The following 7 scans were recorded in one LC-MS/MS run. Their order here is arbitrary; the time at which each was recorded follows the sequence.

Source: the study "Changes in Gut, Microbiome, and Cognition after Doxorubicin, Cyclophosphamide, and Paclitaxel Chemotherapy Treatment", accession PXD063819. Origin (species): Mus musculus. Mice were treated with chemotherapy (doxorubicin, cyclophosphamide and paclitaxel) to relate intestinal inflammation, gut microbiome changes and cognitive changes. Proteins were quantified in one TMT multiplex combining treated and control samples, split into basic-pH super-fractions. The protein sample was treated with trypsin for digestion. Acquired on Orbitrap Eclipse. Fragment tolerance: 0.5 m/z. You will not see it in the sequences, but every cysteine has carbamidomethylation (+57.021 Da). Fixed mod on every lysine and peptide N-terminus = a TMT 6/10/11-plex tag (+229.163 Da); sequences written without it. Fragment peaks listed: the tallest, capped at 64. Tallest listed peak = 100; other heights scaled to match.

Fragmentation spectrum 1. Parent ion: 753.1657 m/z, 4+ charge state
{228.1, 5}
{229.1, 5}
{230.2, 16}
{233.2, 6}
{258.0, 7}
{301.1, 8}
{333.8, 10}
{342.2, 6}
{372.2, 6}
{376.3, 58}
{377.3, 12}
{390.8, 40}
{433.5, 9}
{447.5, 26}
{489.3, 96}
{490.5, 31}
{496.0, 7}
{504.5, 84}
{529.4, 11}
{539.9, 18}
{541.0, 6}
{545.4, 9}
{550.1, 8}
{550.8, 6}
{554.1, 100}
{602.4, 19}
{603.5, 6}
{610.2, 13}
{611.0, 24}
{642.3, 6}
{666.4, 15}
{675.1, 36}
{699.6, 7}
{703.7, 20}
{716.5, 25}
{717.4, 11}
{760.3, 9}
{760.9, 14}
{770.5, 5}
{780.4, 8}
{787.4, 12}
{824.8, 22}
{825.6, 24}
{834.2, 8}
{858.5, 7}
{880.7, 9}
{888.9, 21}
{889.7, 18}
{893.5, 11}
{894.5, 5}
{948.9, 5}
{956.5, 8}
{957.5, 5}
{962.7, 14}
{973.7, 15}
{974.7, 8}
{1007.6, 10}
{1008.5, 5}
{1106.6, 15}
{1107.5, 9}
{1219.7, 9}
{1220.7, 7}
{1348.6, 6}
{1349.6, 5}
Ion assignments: y1 +K = 376.3, y2 +I = 489.3, y3 +I = 602.4, y4 +N = 716.5, y5 +A = 787.4, y6 +A = 858.5, y7 +D = 973.7, b3 +LGE = 529.4, b4 +H = 666.4, b4++ = 333.8, b5 +N = 780.4, b5++ = 390.8, b6 +I = 893.5, b6++ = 447.5, b7 +N = 1007.6, b7++ = 504.5, b8 +V = 1106.6, b8++ = 554.1, b9 +L = 1219.7, b10 +E = 1348.6, b10++ = 675.1, b11++ +G = 703.7, b12++ +N = 760.9, b13++ +E = 824.8, b14++ +Q = 888.9, b15++ +F = 962.7, y5-NH3 = 770.5, y7-NH3 = 956.5, a2 = 372.2, y1 iso1 = 377.3, y2 iso1 = 490.5, y3 iso1 = 603.5, y4 iso1 = 717.4, b6 iso1 = 894.5, y7-NH3 iso1 = 957.5, y7 iso1 = 974.7, b7 iso1 = 1008.5, b8 iso1 = 1107.5, b9 iso1 = 1220.7, b10 iso1 = 1349.6
Assignment: LGEHNINVLEGNEQFIDAANIIK
Conf.: 0.99
Recorded at 54.6 min

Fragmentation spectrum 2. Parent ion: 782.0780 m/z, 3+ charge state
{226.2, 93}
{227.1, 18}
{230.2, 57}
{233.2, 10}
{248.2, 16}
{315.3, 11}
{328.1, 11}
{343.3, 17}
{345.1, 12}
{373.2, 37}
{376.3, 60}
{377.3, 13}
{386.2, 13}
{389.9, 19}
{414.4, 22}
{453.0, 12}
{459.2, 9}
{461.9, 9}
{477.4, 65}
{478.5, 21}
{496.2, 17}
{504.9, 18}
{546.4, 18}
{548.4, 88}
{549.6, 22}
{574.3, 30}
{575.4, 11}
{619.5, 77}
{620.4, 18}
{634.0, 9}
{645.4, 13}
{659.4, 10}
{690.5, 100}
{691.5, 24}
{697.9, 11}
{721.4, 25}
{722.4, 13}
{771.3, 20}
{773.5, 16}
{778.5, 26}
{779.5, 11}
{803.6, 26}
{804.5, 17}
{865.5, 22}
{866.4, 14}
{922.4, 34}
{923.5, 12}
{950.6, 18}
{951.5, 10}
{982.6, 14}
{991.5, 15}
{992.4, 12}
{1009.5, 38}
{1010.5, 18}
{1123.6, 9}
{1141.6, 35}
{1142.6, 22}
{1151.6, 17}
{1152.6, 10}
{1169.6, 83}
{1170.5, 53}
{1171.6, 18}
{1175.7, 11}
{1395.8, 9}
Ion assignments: y1 +K = 376.3, y2 +T = 477.4, y3 +A = 548.4, y4 +A = 619.5, y5 +A = 690.5, y6 +L = 803.6, y7 +F = 950.6, y9 +PQ = 1175.7, b1 +I = 343.3, b2 +A = 414.4, b3 +C = 574.3, b4 +F = 721.4, b5 +G = 778.5, b6 +S = 865.5, b7 +G = 922.4, b8 +S = 1009.5, b9 +C = 1169.6, b10++ +P = 634.0, b11++ +Q = 697.9, b12++ +F = 771.3, y10-H2O++ = 659.4, b8-H2O = 991.5, b9-H2O = 1151.6, a1 = 315.3, a3 = 546.4, y1 iso1 = 377.3, y2 iso1 = 478.5, b3 iso1 = 575.4, y4 iso1 = 620.4, y5 iso1 = 691.5, b4 iso1 = 722.4, b5 iso1 = 779.5, y6 iso1 = 804.5, b6 iso1 = 866.4, b7 iso1 = 923.5, y7 iso1 = 951.5, b8-H2O iso1 = 992.4, b8 iso1 = 1010.5, b9-H2O iso1 = 1152.6, b9 iso1 = 1170.5
Assignment: IACFGSGSCPQFLAAATK
Conf.: 0.99
Recorded at 48.9 min

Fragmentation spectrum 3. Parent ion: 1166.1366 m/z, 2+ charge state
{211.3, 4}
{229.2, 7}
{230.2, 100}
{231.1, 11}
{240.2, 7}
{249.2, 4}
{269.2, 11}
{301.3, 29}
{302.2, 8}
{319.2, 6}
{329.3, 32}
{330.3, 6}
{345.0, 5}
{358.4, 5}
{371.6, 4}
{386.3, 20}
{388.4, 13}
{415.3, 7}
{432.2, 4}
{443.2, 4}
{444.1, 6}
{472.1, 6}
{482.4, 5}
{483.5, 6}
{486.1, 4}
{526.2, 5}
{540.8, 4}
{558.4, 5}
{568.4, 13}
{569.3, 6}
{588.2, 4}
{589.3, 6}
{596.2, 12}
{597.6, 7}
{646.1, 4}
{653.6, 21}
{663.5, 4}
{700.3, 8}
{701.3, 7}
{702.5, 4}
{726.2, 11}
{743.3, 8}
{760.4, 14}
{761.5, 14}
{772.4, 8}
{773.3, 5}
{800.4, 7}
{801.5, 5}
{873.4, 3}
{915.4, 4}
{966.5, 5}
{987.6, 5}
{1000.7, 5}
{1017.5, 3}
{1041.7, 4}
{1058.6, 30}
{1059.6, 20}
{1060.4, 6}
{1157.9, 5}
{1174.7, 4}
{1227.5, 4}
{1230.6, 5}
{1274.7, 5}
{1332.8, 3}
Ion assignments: y6 = 663.5, y7 +P = 760.4, y8 +L = 873.4, y9 +N = 987.6, y10 +A = 1058.6, y12 +GD = 1230.6, b1 +V = 329.3, b2 +G = 386.3, b3 +P = 483.5, b4 +L = 596.2, b5 +G = 653.6, b6 +F = 800.4, b8 +LS = 1000.7, y5-NH3 = 589.3, y7-NH3 = 743.3, y10-NH3 = 1041.7, a1 = 301.3, a2 = 358.4, a4 = 568.4, a6 = 772.4, y10 iso1 = 1059.6
Assignment: VGPLGFLSTGDANLPGNFGLR
Conf.: 0.99
Recorded at 63.2 min

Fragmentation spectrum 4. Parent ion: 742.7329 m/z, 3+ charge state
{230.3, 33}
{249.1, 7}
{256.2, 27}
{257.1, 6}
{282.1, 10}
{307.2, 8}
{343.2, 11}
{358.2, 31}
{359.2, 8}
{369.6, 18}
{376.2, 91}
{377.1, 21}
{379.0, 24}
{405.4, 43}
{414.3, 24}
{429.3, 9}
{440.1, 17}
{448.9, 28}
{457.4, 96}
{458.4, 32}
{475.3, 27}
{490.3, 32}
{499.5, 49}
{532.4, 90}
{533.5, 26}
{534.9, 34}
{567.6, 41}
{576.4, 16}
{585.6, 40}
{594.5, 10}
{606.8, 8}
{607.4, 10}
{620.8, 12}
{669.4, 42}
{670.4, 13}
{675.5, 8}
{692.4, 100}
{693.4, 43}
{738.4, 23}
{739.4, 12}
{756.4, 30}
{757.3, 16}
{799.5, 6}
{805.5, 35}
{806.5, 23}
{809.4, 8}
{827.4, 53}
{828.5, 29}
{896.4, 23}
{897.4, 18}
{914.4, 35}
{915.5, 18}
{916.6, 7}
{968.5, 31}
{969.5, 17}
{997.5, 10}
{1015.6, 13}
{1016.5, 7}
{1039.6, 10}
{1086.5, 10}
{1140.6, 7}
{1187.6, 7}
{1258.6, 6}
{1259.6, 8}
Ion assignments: y1 +K = 376.2, y2 +V = 475.3, y3 +G = 532.4, y4 +C = 692.4, y5 +L = 805.5, y6 +Y = 968.5, y7 +A = 1039.6, y8 +T = 1140.6, y9++ +A = 606.8, b1 +Q = 358.2, b4 +VPD = 669.4, b5 +S = 756.4, b6 +A = 827.4, b6++ = 414.3, b7 +S = 914.4, b8 +T = 1015.6, b9 +A = 1086.5, b10 +T = 1187.6, b10++ = 594.5, b11 +A = 1258.6, b5-H2O = 738.4, b6-H2O = 809.4, b7-H2O = 896.4, b8-H2O = 997.5, b8-H2O++ = 499.5, b9-H2O++ = 534.9, b11-H2O++ = 620.8, a2 = 429.3, a6 = 799.5, b2 or y2-H2O = 457.4, b1 iso1 = 359.2, y1 iso1 = 377.1, y3 iso1 = 533.5, b4 iso1 = 670.4, y4 iso1 = 693.4, b5-H2O iso1 = 739.4, b5 iso1 = 757.3, y5 iso1 = 806.5, b6 iso1 = 828.5, b7 iso1 = 915.5, y6 iso1 = 969.5, b8 iso1 = 1016.5
Assignment: QVPDSASTATAYLCGVK
Conf.: 0.99
Recorded at 42.1 min

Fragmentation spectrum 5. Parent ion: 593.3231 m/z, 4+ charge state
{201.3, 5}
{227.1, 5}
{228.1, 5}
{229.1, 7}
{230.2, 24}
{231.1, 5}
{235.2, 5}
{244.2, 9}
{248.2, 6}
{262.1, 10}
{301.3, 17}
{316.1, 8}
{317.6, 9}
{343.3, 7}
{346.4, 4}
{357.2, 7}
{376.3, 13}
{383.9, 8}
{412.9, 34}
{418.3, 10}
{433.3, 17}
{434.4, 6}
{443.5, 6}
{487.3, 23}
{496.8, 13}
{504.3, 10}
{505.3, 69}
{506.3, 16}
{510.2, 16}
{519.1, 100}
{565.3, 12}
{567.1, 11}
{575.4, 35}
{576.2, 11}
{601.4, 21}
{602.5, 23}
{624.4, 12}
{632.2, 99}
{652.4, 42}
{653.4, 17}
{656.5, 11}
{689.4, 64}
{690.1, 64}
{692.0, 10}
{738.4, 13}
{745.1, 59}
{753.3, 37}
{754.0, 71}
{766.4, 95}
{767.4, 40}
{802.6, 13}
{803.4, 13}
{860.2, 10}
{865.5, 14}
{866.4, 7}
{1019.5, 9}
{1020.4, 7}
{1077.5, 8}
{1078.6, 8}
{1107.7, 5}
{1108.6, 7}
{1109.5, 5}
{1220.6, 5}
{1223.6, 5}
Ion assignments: y1 +K = 376.3, y4++ +REY = 412.9, y6++ +PD = 519.1, y7++ +L = 575.4, y8++ +L = 632.2, y9++ +D = 689.4, y10++ +Q = 753.3, y11++ +V = 803.4, y12++ +N = 860.2, b2 +ST = 418.3, b3 +S = 505.3, b4 +F = 652.4, b5 +N = 766.4, b6 +V = 865.5, b6++ = 433.3, b8 +QD = 1108.6, y6-NH3 = 1019.5, b3-H2O = 487.3, b9-H2O++ = 602.5, a4 = 624.4, a5 = 738.4, b3 iso1 = 506.3, b4 iso1 = 653.4, b5 iso1 = 767.4, b6 iso1 = 866.4, y6-NH3 iso1 = 1020.4, b8 iso1 = 1109.5
Assignment: STSFNVQDLLPDREYK
Conf.: 0.99
Recorded at 46.9 min

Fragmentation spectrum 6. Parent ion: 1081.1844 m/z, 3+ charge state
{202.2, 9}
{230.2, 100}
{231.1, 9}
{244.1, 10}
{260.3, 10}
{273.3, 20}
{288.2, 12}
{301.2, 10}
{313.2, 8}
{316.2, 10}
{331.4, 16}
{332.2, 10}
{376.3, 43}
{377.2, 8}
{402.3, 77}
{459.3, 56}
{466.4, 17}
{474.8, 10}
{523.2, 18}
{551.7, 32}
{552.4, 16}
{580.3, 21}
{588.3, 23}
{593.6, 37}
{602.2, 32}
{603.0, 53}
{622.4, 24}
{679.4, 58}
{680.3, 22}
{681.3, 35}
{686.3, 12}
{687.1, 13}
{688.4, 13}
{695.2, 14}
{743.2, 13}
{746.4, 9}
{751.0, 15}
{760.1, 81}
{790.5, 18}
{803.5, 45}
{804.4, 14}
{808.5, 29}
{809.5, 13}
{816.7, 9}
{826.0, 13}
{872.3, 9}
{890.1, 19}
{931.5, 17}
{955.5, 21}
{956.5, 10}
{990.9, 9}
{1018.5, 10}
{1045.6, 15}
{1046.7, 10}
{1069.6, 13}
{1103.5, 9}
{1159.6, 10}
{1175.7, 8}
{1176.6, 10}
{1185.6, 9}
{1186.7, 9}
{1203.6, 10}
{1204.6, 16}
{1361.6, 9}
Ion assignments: y1 +K = 376.3, y2 +M[Oxidation] = 523.2, y3 +Y = 686.3, y4 +G = 743.2, y5 +E = 872.3, b2 +TK = 688.4, b3 +D = 803.5, b3++ = 402.3, b4 +Q = 931.5, b4++ = 466.4, b5 +N = 1045.6, b6++ +G = 551.7, b7 +T = 1203.6, b7++ = 602.2, b9++ +WE = 760.1, b11++ +ME = 890.1, b13++ +SN = 990.9, b7-NH3 = 1186.7, b16-H2O++ = 1176.6, a7 = 1175.7, b16++ or b7-H2O = 1185.6, y1 iso1 = 377.2, b3 iso1 = 804.4, b5 iso1 = 1046.7
Assignment: TKDQNGTWEMESNENFEGYM[Oxidation]K
Conf.: 0.99
Recorded at 35.8 min

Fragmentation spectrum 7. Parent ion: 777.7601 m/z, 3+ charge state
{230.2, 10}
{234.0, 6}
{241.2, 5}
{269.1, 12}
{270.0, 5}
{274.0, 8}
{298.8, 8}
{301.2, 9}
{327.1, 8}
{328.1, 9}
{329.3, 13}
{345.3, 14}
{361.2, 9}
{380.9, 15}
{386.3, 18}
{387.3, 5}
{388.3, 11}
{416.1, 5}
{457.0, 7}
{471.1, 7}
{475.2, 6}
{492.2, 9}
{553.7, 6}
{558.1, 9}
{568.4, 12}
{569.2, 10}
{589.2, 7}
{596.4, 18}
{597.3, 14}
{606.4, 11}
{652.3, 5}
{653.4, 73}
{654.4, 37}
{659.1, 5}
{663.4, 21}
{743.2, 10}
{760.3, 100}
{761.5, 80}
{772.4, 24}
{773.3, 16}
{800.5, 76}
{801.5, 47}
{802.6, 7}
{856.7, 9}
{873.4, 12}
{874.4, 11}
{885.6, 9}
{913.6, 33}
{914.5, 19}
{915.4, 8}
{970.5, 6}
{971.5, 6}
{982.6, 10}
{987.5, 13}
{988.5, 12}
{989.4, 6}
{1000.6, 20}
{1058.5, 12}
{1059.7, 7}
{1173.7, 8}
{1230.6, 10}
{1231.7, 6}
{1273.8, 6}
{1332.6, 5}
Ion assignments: y3 +GLR = 345.3, y4 +F = 492.2, y5 +N = 606.4, y6 +G = 663.4, y7 +P = 760.3, y7++ = 380.9, y8 +L = 873.4, y9 +N = 987.5, y10 +A = 1058.5, y11 +D = 1173.7, y12 +G = 1230.6, b1 +V = 329.3, b2 +G = 386.3, b4 +PL = 596.4, b5 +G = 653.4, b6 +F = 800.5, b7 +L = 913.6, b8 +S = 1000.6, b11 +TGD = 1273.8, y4-NH3 = 475.2, y5-NH3 = 589.2, y9-NH3 = 970.5, b8-H2O = 982.6, a1 = 301.2, a4 = 568.4, a7 = 885.6, b2 iso1 = 387.3, b5 iso1 = 654.4, b6 iso1 = 801.5, b7 iso1 = 914.5, y10 iso1 = 1059.7, y12 iso1 = 1231.7
Assignment: VGPLGFLSTGDANLPGNFGLR
Conf.: 0.99
Recorded at 63.1 min